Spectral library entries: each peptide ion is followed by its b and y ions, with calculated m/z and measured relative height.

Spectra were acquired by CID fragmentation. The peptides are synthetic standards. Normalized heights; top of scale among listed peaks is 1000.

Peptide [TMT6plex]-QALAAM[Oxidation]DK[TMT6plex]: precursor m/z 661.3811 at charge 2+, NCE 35
358.229: 310 b1
376.276: 1000 y1
429.266: 240 b2
447.252: 30 y6^2+
482.770: 10 y7^2+
491.303: 100 y2
542.350: 380 b3
613.387: 370 b4
638.338: 100 y3
684.424: 170 b5
709.375: 160 y4
780.412: 210 y5
831.460: 60 b6
893.496: 130 y6
946.487: 460 b7
964.534: 220 y7

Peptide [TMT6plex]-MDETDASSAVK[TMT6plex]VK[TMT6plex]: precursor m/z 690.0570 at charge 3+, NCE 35
361.211: 70 b1
376.276: 250 y1
416.805: 110 y3^2+
466.339: 160 y4^2+
475.344: 300 y2
476.238: 430 b2
501.857: 120 y5^2+
545.373: 160 y6^2+
588.889: 70 y7^2+
605.280: 160 b3
624.408: 880 y8^2+
681.922: 50 y9^2+
706.328: 40 b4
732.445: 210 y10^2+
797.413: 1000 b11^2+
821.355: 620 b5
832.602: 210 y3
846.948: 240 b12^2+
854.480: 330 y12^2+
892.392: 70 b6
931.670: 70 y4
979.424: 40 b7
1002.708: 20 y5
1066.456: 20 b8
1089.740: 50 y6
1137.493: 50 b9
1176.772: 20 y7
1236.562: 50 b10
1247.809: 20 y8

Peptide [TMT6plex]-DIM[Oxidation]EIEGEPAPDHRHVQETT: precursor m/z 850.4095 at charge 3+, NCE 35
345.197: 77 b1
435.725: 77 y7^2+
458.281: 77 b2
478.214: 38 y4
504.254: 231 y8^2+
605.317: 77 b3
610.294: 269 y10^2+
645.813: 38 y11^2+
694.339: 1000 y12^2+
714.342: 77 y6
734.359: 654 b4
758.861: 38 y13^2+
787.371: 385 y14^2+
870.443: 154 y7
908.435: 115 y16^2+
918.443: 115 b14^2+
976.486: 269 b6
986.973: 154 b15^2+
1007.502: 192 y8
1033.507: 115 b7
1036.507: 269 b16^2+
1100.536: 77 b17^2+
1103.016: 38 y19^2+
1162.550: 654 b8
1165.058: 77 b18^2+
1219.581: 269 y10
1290.619: 38 y11
1330.640: 154 b10
1387.671: 192 y12
1542.719: 115 b12

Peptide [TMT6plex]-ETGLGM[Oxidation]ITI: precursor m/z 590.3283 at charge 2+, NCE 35
233.150: 454 y2
346.234: 136 y3
359.213: 45 b1
460.260: 136 b2
493.269: 91 y4
517.282: 91 b3
550.291: 136 y5
630.366: 136 b4
687.387: 45 b5
821.444: 45 y8
834.423: 364 b6
947.507: 1000 b7

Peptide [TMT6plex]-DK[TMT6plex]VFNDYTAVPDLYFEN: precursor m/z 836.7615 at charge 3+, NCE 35
409.172: 10 y3
572.235: 20 y4
670.866: 30 b7^2+
685.319: 10 y5
721.390: 230 b8^2+
756.909: 130 b9^2+
800.346: 10 y6
806.443: 1000 b10^2+
897.399: 280 y7
912.483: 20 b12^2+
969.025: 90 b13^2+
996.467: 30 y8
1050.556: 160 b14^2+
1124.091: 40 b15^2+
1188.612: 20 b16^2+

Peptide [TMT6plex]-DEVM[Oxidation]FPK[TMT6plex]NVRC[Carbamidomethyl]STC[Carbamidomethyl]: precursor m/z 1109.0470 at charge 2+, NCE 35
345.197: 246 b1
474.240: 316 b2
527.159: 18 y4
573.308: 333 b3
675.845: 123 y9^2+
683.260: 175 y5
718.386: 18 b8^2+
720.344: 158 b4
749.379: 211 y10^2+
767.921: 35 b9^2+
782.328: 175 y6
822.897: 70 y11^2+
845.971: 140 b10^2+
867.412: 140 b5
872.431: 193 y12^2+
896.371: 491 y7
936.952: 702 y13^2+
964.465: 35 b6
969.503: 70 b12^2+
1020.026: 228 b13^2+
1253.629: 70 y8
1321.723: 53 b7
1350.682: 1000 y9
1435.766: 53 b8
1497.750: 368 y10
1534.834: 53 b9
1644.786: 70 y11
1743.854: 53 y12
1872.897: 88 y13

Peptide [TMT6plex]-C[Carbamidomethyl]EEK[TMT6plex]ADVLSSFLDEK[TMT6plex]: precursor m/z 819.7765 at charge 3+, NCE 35
376.276: 120 y1
390.201: 20 b1
503.276: 20 b4^2+
505.318: 210 y2
519.243: 30 b2
538.794: 30 b5^2+
596.308: 1000 b6^2+
620.345: 140 y3
645.842: 130 b7^2+
648.286: 50 b3
691.374: 20 y10^2+
702.384: 220 b8^2+
726.893: 10 y11^2+
733.429: 130 y4
745.900: 90 b9^2+
789.416: 130 b10^2+
862.950: 90 b11^2+
880.498: 90 y5
905.522: 70 y12^2+
919.492: 150 b12^2+
967.530: 90 y6
970.043: 40 y13^2+
977.006: 410 b13^2+
1034.564: 80 y14^2+
1041.527: 90 b14^2+
1054.562: 140 y7
1076.581: 10 b5
1167.646: 70 y8
1191.608: 20 b6
1266.714: 170 y9
1381.741: 10 y10
1403.760: 10 b8

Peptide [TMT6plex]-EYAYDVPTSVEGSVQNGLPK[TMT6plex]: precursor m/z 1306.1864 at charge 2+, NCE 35
376.276: 20 y1
473.328: 250 y2
522.276: 60 b2
586.413: 10 y3
593.313: 90 b3
643.434: 70 y4
756.377: 100 b4
757.477: 60 y5
821.454: 20 y14^2+
871.404: 1000 b5
885.536: 60 y6
970.472: 520 b6
984.604: 30 y7
1067.525: 10 b7
1071.636: 20 y8
1128.657: 150 y9
1168.572: 50 b8
1255.604: 40 b9
1257.700: 170 y10
1354.673: 40 b10
1356.768: 50 y11
1443.800: 40 y12
1483.715: 100 b11
1540.737: 20 b12
1544.848: 20 y13
1627.769: 30 b13
1641.901: 510 y14
1726.837: 30 b14
1740.969: 220 y15
1854.896: 30 b15
1855.996: 60 y16
1968.939: 20 b16